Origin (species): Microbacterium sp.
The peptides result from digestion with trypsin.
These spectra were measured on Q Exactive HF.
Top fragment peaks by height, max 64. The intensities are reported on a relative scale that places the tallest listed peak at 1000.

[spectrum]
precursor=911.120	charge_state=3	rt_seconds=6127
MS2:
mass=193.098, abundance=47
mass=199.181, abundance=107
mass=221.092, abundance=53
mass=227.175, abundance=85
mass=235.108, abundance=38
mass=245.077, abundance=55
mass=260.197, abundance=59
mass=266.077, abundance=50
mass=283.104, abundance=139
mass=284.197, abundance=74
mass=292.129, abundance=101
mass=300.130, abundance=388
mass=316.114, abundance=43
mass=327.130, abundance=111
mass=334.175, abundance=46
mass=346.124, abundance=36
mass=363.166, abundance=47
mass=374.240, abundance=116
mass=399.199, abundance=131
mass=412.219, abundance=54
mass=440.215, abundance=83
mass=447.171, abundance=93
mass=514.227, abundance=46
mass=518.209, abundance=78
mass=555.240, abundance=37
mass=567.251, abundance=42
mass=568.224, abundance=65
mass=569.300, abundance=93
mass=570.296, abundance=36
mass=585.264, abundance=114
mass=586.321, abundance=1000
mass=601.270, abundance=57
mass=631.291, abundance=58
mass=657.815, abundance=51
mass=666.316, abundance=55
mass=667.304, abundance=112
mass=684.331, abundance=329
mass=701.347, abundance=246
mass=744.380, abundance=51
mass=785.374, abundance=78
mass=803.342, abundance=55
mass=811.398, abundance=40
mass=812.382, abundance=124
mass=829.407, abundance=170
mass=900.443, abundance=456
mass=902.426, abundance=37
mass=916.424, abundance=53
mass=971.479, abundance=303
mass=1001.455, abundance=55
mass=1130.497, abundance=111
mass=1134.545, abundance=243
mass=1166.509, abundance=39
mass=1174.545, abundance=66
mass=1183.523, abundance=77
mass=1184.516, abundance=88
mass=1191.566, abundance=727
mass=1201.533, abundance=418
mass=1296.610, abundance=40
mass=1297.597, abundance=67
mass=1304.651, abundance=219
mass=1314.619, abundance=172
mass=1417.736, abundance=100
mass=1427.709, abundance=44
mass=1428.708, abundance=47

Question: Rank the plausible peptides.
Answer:
  NGQVDAVTTDEAILIGYAAQDPDNLK [near certain, 99%]

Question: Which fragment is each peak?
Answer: 260.197 (y(2)), 374.240 (y(3)), 586.321 (y(5)), 701.347 (y(6)), 829.407 (y(7)), 900.443 (y(8)), 971.479 (y(9)), 1134.545 (y(10)), 1191.566 (y(11)), 1304.651 (y(12)), 1417.736 (y(13)), 300.130 (b(3)), 399.199 (b(4)), 514.227 (b(5)), 585.264 (b(6)), 684.331 (b(7)), 785.374 (b(8)), 1001.455 (b(10)), 1130.497 (b(11)), 1201.533 (b(12)), 1314.619 (b(13)), 1427.709 (b(14)), 811.398 (y(7)-H2O), 812.382 (y(7)-NH3), 1174.545 (y(11)-NH3), 283.104 (b(3)-NH3), 567.251 (b(6)-H2O), 666.316 (b(7)-H2O), 667.304 (b(7)-NH3), 1183.523 (b(12)-H2O), 1184.516 (b(12)-NH3), 1296.610 (b(13)-H2O), 1297.597 (b(13)-NH3), 193.098 (int. GY-CO), 199.181 (int. IL-CO), 221.092 (int. GY), 227.175 (int. IL), 235.108 (int. YA), 245.077 (int. DE), 284.197 (int. LIG), 292.129 (int. GYA), 316.114 (int. DEA), 327.130 (int. PDN), 334.175 (int. IGY), 346.124 (int. TDE), 363.166 (int. GYAA), 440.215 (int. PDNL), 447.171 (int. TTDE), 1428.708 (b(14) isotope)